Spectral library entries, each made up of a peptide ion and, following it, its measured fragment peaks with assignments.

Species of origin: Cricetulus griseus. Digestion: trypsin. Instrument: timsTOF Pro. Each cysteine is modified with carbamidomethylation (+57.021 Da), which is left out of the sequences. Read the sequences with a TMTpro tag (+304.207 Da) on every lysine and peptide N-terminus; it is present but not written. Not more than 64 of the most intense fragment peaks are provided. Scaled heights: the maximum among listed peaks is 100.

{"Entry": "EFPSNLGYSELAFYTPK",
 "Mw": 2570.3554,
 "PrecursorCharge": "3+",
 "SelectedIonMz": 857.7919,
 "productMz": [120.081,136.077,186.099,189.088,193.097,237.096,253.242,257.254,259.263,263.276,267.290,283.147,313.232,317.194,333.158,337.234,341.202,343.188,345.217,361.186,365.213,369.184,373.267,397.153,421.211,434.256,451.318,548.371,577.277,581.324,597.814,633.308,649.418,678.447,765.411,796.465,812.477,825.512,859.991,861.453,867.419,879.450,882.534,908.485,959.551,992.539,995.599,1030.592,1032.537,1049.558,1081.522,1182.566,1212.619,1217.678,1282.619,1299.648,1318.748,1364.709,1394.677,1410.687,1541.772,1712.967,1714.982,1716.980],
 "intensity": [38,88,5,5,8,7,78,93,92,100,100,5,6,4,5,5,8,4,4,4,9,7,5,7,4,7,20,70,6,22,10,5,32,6,8,5,25,5,10,9,9,47,9,5,13,36,4,6,12,59,10,5,21,5,7,11,4,5,5,11,6,14,40,7],
 "ann": ["immonium F","immonium Y","","","","","","","","","","","","","","","","","","","","","","","","b1","y1","y2","","b2","","","y3","","b4","","y4","","","","","b5","","","y5","b6","","y6","b7-NH3","b7","","","b8","","b9-NH3","b9","","","","b10-H2O","b11","","",""]}
ID confidence: 0.99

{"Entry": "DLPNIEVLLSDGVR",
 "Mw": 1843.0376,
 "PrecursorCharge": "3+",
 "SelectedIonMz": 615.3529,
 "productMz": [102.054,115.088,120.079,143.063,151.087,156.093,158.093,166.090,169.134,175.119,183.115,195.087,203.067,223.130,230.171,231.145,233.178,253.246,254.121,255.251,257.245,259.261,261.270,265.283,277.168,278.160,283.185,313.127,314.177,331.207,333.160,347.188,373.169,392.747,420.242,429.220,472.249,475.316,505.332,516.240,532.321,533.322,560.401,588.401,589.302,609.420,612.311,630.388,633.387,646.348,659.436,689.360,697.504,715.420,744.421,759.435,772.532,829.508,858.503,901.556,952.515,975.498,986.556,987.553],
 "intensity": [3,7,12,3,3,4,15,6,3,20,6,3,5,7,4,10,6,53,3,65,100,65,48,75,3,3,3,19,4,14,6,3,3,3,28,12,2,5,3,4,6,58,3,20,3,3,3,6,3,22,14,3,3,5,64,35,9,4,21,6,5,3,5,12],
 "ann": ["immonium E","","","","","","y1-NH3","","","y1","","","","","","","","","","","","","","","","","","","y3-NH3","y3","","","int. LSDG","","b1","","","","a2","y5-NH3","","b2","","","","","","b3","","y6","","","","","b4","y7","","","y8","","","","b6","y9"]}
ID confidence: 0.99